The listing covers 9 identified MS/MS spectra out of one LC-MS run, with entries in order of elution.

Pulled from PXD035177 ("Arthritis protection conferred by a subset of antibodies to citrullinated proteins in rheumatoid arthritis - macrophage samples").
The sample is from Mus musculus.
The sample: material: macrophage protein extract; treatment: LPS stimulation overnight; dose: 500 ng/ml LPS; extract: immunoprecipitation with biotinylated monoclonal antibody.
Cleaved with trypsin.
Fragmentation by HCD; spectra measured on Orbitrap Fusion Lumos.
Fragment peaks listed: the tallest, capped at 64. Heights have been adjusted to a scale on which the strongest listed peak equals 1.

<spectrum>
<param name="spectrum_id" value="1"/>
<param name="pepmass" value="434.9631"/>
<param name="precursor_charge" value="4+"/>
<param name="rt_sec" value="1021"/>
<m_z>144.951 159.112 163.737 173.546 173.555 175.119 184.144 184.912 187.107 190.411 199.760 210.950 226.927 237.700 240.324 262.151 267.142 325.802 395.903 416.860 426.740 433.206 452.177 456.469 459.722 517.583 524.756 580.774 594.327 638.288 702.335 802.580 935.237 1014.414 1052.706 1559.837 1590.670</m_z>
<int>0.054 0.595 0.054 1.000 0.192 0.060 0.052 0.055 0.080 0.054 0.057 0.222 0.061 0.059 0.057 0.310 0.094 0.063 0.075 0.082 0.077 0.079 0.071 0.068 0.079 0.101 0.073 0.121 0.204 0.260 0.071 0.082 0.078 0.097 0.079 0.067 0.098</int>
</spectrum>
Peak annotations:
mz,ion
175.119,y1 +R
262.151,y2 +S
267.142,y4++ +RD
459.722,y8++
580.774,y10++ +NQ
638.288,y11++ +D
702.335,y12++ +K
517.583,y13+++ +F
187.107,b2 +SV
159.112,a2
Top candidate: SVFKDNQGNVDRDSR (very strong)
Residues whose order the peaks leave open: S1-V2, N6-Q7, G8-D11, R12-D13

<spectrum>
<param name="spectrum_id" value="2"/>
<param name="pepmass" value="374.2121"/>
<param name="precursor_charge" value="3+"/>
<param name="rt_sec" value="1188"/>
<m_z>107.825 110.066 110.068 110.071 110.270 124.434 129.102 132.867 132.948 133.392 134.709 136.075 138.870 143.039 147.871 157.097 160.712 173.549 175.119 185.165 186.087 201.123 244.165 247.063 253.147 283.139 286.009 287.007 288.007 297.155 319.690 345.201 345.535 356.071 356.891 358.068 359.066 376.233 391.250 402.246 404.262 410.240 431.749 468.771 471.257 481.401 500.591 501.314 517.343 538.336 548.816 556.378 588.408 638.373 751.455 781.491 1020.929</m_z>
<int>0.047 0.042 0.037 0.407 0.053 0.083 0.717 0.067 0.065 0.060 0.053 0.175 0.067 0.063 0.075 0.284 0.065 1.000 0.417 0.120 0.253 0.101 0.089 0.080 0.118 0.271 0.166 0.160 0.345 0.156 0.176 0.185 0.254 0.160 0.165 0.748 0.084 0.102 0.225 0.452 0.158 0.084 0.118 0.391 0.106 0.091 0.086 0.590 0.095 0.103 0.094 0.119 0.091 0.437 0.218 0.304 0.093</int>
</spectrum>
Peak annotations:
mz,ion
175.119,y1 +R
402.246,y3 +VQ
501.314,y4 +V
638.373,y5 +H
319.690,y5++
751.455,y6 +I
376.233,y6++
468.771,y8++ +GQ
345.201,y9+++ +P
431.749,y7-NH3++
157.097,a2
283.139,internal-PGQ
110.071,H immonium
Top candidate: SPGQIHVVQR (very strong)
Residues whose order the peaks leave open: G3-Q4, V8-Q9

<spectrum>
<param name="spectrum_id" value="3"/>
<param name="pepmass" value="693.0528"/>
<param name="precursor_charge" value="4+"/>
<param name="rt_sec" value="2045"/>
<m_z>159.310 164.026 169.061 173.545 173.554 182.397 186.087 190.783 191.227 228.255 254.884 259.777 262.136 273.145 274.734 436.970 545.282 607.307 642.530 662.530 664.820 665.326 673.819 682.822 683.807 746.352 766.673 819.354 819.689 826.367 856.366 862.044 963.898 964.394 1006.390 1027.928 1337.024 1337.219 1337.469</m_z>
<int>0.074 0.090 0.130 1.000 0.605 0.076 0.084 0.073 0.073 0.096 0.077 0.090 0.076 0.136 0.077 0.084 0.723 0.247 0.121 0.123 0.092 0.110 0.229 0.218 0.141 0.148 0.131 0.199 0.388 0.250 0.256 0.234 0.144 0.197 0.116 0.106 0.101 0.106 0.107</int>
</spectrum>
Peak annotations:
mz,ion
545.282,y4
273.145,y4++
607.307,y10++
664.820,y11++ +D
746.352,y12++ +Y
826.367,y13++ +C[Carbamidomethyl]
963.898,y15++ +DC[Carbamidomethyl]
1027.928,y16++ +Q
819.354,y19+++ +C[Carbamidomethyl]LK
862.044,y20+++ +Q
186.087,b2 +AN
169.061,b2-NH3
1006.390,b16-NH3++
665.326,y11++ iso1
819.689,y19+++ iso1
964.394,y15++ iso1
Top candidate: ANQC[Carbamidomethyl]LKQDC[Carbamidomethyl]C[Carbamidomethyl]YDNRDSPVPSWR (strong)
Residues whose order the peaks leave open: A1-N2, C4-K6, D8-C9, N13-V18, P19-R22

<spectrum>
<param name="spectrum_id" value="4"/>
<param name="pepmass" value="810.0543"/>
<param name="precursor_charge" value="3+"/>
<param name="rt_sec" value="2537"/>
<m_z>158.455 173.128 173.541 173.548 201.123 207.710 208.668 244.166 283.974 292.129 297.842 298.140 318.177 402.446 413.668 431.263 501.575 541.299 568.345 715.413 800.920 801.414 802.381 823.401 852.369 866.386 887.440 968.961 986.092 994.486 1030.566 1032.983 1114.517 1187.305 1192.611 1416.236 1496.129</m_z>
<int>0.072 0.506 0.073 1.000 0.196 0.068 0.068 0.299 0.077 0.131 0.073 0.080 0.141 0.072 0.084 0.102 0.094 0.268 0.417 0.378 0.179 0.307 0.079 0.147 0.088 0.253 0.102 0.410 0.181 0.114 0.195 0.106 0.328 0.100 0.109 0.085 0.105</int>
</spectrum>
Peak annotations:
mz,ion
244.166,y2 +PK
541.299,y5 +PAE
823.401,y14++
887.440,y15++ +Q
968.961,y16++ +Y
1032.983,y17++ +Q
1114.517,y18++ +Y
201.123,b2 +TV
173.128,a2
298.140,internal-PAE
Top candidate: TVYQYQC[Carbamidomethyl]TTWKGEELPAEPK (strong)
Residues whose order the peaks leave open: T1-V2, C7-L15, P16-E18, P19-K20

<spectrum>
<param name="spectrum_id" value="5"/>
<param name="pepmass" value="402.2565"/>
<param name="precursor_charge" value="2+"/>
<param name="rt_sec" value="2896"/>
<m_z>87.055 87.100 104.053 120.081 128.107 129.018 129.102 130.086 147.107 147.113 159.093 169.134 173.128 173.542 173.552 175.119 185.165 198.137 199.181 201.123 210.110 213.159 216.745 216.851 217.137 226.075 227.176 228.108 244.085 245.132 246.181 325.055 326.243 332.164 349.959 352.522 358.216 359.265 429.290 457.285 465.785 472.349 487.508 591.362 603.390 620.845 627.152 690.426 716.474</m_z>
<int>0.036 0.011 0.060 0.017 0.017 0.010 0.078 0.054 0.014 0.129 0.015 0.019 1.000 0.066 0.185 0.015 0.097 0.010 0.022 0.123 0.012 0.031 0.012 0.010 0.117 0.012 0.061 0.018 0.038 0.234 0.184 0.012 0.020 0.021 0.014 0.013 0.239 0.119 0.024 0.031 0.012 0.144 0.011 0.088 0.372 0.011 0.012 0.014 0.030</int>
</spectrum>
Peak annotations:
mz,ion
147.113,y1 +K
246.181,y2 +V
359.265,y3 +L
472.349,y4 +L
603.390,y5 +M
716.474,y6 +L
201.123,b2 +SL
332.164,b3 +M
129.102,y1-H2O
130.086,y1-NH3
173.128,a2
185.165,internal-LV-CO
199.181,internal-LL-CO
213.159,internal-LV
217.137,internal-LM-CO
227.176,internal-LL
245.132,internal-LM
326.243,internal-LLV
358.216,internal-LML
457.285,internal-MLLV
104.053,M immonium
Top candidate: SLMLLVK (very strong)
Residues whose order the peaks leave open: none

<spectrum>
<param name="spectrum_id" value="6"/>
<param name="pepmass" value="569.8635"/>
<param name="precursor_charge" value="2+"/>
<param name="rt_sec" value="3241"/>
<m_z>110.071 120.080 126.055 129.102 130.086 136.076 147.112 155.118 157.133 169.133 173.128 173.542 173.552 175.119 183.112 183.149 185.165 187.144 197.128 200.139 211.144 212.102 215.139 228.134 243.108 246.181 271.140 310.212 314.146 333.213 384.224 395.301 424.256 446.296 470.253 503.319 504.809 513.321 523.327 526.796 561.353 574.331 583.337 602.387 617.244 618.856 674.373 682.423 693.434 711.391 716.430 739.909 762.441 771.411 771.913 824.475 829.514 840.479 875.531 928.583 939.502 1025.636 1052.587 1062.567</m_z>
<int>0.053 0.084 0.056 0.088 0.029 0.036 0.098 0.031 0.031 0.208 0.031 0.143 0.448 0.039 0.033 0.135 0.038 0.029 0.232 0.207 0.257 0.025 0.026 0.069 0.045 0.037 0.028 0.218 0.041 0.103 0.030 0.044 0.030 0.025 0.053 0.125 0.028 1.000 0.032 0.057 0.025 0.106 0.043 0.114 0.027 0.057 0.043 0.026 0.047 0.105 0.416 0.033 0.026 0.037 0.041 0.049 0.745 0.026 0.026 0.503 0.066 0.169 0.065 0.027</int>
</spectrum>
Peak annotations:
mz,ion
147.112,y1 +K
246.181,y2 +V
333.213,y3 +S
446.296,y4 +I
503.319,y5 +G
602.387,y6 +V
716.430,y7 +N
829.514,y8 +I
928.583,y9 +V
1025.636,y10 +P
513.321,y10++
211.144,b2 +LP
310.212,b3 +V
693.434,b7
129.102,y1-H2O
130.086,y1-NH3
504.809,y10-NH3++
875.531,b9-H2O
183.149,a2
561.353,parent-NH3++
169.133,internal-PV-CO
197.128,internal-PV
271.140,internal-NVG
384.224,internal-INVG
424.256,internal-PVIN
523.327,internal-PVINV
Top candidate: LPVINVGISVK (very strong)
Residues whose order the peaks leave open: none
Looks chimeric with: NLNQALLDLHALGSAR (3+, m/z 569.32): y1 175.119, b2 228.134, y6 574.331, y7 711.391, y8 824.475, y9 939.502, y10 1052.587

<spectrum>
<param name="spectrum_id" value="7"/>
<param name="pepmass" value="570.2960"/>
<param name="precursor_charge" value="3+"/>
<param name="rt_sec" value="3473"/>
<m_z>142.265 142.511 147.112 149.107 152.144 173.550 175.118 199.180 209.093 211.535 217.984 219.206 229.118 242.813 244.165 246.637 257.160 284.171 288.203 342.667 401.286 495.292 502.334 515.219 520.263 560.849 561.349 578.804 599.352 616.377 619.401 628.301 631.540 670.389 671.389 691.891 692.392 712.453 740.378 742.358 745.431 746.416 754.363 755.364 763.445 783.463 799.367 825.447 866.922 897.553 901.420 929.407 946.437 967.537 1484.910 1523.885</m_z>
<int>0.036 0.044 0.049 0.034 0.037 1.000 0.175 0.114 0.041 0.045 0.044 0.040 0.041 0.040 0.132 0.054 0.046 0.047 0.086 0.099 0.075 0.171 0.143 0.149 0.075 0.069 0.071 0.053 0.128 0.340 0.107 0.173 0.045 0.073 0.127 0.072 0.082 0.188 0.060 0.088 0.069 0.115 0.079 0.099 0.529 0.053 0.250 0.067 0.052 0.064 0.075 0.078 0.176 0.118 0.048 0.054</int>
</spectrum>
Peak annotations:
mz,ion
175.118,y1 +R
288.203,y2 +I
401.286,y3 +L
502.334,y4 +T
616.377,y5 +N
763.445,y6 +F
967.537,y8 +GF
515.219,b4
628.301,b5 +L
799.367,b7 +NG
946.437,b8 +F
599.352,y5-NH3
745.431,y6-H2O
746.416,y6-NH3
929.407,b8-NH3
Top candidate: NRDELNGFFNTLIR (very strong)
Residues whose order the peaks leave open: N1-E4

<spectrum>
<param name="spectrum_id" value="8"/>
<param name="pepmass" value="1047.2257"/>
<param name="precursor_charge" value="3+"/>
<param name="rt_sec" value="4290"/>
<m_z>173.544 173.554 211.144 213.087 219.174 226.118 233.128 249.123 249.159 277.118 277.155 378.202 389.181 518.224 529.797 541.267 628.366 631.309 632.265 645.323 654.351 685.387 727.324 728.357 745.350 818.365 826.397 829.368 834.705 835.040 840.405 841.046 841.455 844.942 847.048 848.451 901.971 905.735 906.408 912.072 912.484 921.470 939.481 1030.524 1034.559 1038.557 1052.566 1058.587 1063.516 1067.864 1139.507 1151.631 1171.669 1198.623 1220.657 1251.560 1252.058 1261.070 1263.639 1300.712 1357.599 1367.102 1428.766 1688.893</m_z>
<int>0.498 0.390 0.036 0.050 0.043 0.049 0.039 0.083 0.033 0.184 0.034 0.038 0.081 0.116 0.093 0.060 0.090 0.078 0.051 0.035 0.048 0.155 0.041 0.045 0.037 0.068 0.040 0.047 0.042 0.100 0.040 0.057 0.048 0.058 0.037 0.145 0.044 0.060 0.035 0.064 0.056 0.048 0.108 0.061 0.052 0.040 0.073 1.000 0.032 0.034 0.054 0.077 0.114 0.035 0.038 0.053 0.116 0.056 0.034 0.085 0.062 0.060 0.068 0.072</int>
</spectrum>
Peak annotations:
mz,ion
628.366,y6
685.387,y7 +G
848.451,y8 +Y
1058.587,y10 +PL
529.797,y10++
1171.669,y11 +L
1300.712,y12 +E
1428.766,y13 +Q
1688.893,y15 +PY
844.942,y15++
901.971,y16++ +N
277.155,b2 +IY
378.202,b3 +T
541.267,b4 +Y
654.351,b5 +I
840.405,b7 +GE
939.481,b8 +V
1052.566,b9 +L
1151.631,b10 +V
921.470,b8-H2O
1034.559,b9-H2O
1220.657,b11-H2O
249.159,a2
211.144,internal-LP
389.181,internal-PYQ
518.224,internal-PYQE
631.309,internal-PYQEL
728.357,internal-PYQELP
Top candidate: IYTYIGEVLVSVNPYQELPLYGPEAIAK (very strong)
Residues whose order the peaks leave open: I1-Y2, G6-E7, S11-V12, P14-Y15, P19-L20, P23-K28

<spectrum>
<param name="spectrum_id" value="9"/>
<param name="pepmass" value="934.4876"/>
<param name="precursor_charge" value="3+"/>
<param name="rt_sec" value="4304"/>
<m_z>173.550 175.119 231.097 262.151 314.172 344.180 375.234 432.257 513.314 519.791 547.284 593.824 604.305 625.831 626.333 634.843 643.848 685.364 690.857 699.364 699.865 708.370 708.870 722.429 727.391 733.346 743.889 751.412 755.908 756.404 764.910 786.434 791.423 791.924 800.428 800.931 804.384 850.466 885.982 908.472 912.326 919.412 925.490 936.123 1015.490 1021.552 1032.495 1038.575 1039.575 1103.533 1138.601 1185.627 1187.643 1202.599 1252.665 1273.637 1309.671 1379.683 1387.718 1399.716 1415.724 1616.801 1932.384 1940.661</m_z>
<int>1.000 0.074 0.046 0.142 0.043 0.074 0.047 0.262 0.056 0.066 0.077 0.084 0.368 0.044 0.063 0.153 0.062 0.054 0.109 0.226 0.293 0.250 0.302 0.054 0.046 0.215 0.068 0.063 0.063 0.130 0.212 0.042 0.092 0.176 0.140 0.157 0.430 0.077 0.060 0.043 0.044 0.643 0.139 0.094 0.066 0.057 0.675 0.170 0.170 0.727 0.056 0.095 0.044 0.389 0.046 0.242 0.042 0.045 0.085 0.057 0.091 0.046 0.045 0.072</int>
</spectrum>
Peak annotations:
mz,ion
175.119,y1 +R
262.151,y2 +S
375.234,y3 +I
432.257,y4 +G
547.284,y5 +D
604.305,y6 +G
733.346,y7 +E
804.384,y8 +A
919.412,y9 +D
1032.495,y10 +L
1103.533,y11 +A
1202.599,y12 +V
1273.637,y13 +A
1616.801,y16 +TEL
925.490,b8
1038.575,b9 +L
519.791,b9++
643.848,b11++ +FT
1415.724,b12 +E
708.370,b12++
764.910,b13++ +L
800.428,b14++ +A
1021.552,b9-NH3
634.843,b11-H2O++
699.364,b12-H2O++
755.908,b13-H2O++
756.404,b13-NH3++
791.423,b14-H2O++
791.924,b14-NH3++
231.097,internal-TE
314.172,internal-ELA
344.180,internal-TEL
699.865,b12-H2O++ iso1
708.870,b12++ iso1
800.931,b14++ iso1
1039.575,b9 iso1
Top candidate: QQHFLTGLLFTELAVALDAEGDGISR (very strong)
Residues whose order the peaks leave open: Q1-L8